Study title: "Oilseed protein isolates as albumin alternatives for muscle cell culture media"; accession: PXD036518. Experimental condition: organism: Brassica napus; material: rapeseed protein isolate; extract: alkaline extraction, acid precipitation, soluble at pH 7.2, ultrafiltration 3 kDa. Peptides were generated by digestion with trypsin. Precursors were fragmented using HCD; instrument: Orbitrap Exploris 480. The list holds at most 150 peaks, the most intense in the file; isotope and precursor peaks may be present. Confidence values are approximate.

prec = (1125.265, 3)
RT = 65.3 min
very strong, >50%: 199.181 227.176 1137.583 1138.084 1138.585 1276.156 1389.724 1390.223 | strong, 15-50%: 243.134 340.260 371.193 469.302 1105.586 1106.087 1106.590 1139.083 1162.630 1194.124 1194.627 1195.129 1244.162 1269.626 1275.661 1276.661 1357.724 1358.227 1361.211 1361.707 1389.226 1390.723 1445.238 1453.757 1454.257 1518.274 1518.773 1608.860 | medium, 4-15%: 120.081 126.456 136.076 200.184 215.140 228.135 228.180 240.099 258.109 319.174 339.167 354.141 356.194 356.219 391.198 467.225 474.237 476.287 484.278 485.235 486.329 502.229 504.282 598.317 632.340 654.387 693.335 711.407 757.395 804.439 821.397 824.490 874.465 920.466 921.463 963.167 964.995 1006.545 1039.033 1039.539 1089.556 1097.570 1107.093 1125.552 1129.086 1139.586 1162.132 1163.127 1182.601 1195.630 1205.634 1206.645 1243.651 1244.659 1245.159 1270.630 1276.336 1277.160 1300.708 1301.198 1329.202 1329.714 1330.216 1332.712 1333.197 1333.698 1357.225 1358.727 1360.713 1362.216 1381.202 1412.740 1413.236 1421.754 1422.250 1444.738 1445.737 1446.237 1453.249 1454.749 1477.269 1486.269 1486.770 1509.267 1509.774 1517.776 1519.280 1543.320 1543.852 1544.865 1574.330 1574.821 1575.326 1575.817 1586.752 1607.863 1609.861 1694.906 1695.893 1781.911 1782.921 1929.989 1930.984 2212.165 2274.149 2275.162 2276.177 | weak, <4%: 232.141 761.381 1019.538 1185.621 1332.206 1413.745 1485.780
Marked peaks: y2 +GR 232.141, y3 +S 319.174, y7 693.335, y8 +Q 821.397, y9 +V 920.466, y10 +V 1019.538, y11 +Y 1182.601, y12 +S 1269.626, y15 +PKI 1607.863, y15^2 804.439, y16 +S 1694.906, y17 +S 1781.911, y18^2 +F 964.995, y21 +PTF 2274.149, y21^2 1137.583, y22^2 +L 1194.124, y23^2 +Y 1275.661, y24^2 +L 1332.206, y25^2 +G 1360.713, y26^2 +G 1389.226, y27^2 +Q 1453.249, y28^2 +E 1517.776, y29^2 +I 1574.330, b2 +LI 227.176, b3 +I 340.260, b4 +E 469.302, b6 +QG 654.387, b7 +G 711.407, b8 +L 824.490, y8-CH4SO 757.395, y12-CH4SO 1205.634, y21-CH4SO^2 1105.586, y21-NH3^2 1129.086, y22-CH4SO^2 1162.132, y22-NH3^2 1185.621, y26-CH4SO^2 1357.225, y27-NH3^2 1444.738, y28-CH4SO^2 1485.780, y28-NH3^2 1509.267, b24-NH3^2 1332.712, b25-NH3^2 1361.211, a2 199.181, internal-GGL 228.135, internal-QGGL 356.194, internal-IIE 356.219, internal-IEQ 371.193, internal-GGLY 391.198, internal-IIEQ 484.278, immonium F 120.081, immonium Y 136.076, a2 M+1 200.184, b2 M+1 228.180, y9 M+1 921.463, y21-CH4SO^2 M+1 1106.087, y21-CH4SO^2 M+2 1106.590, y21-CH4SO^2 M+3 1107.093, y21^2 M+1 1138.084, y21^2 M+2 1138.585, y21^2 M+3 1139.083, y22-CH4SO^2 M+1 1162.630, y22-CH4SO^2 M+2 1163.127, y22^2 M+1 1194.627, y22^2 M+2 1195.129, y22^2 M+3 1195.630, y12-CH4SO M+1 1206.645, y12 M+1 1270.630, y23^2 M+1 1276.156, y23^2 M+2 1276.661, y23^2 M+3 1277.160, b25-NH3^2 M+1 1361.707, b25-NH3^2 M+2 1362.216, y26^2 M+1 1389.724, y26^2 M+2 1390.223, y26^2 M+3 1390.723, y27^2 M+1 1453.757, y27^2 M+2 1454.257, y27^2 M+3 1454.749, y28-NH3^2 M+1 1509.774, y29^2 M+1 1574.821, y29^2 M+2 1575.326, y29^2 M+3 1575.817, y15 M+1 1608.860, y15 M+2 1609.861, y17 M+1 1782.921, y21 M+1 2275.162, y21 M+2 2276.177
Best hit: LIIEQGGLYLPTFFSSPKISYVVQGM[Oxidation]GISGR [very strong, 99%]
Mods: oxidation on M26; Chemical formula: C156H245N37O44S; Calculated monoisotopic mass: 3372.7792 Da; Bonds covered: 21 of 30; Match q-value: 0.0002; Neutral mass: 3372.773 Da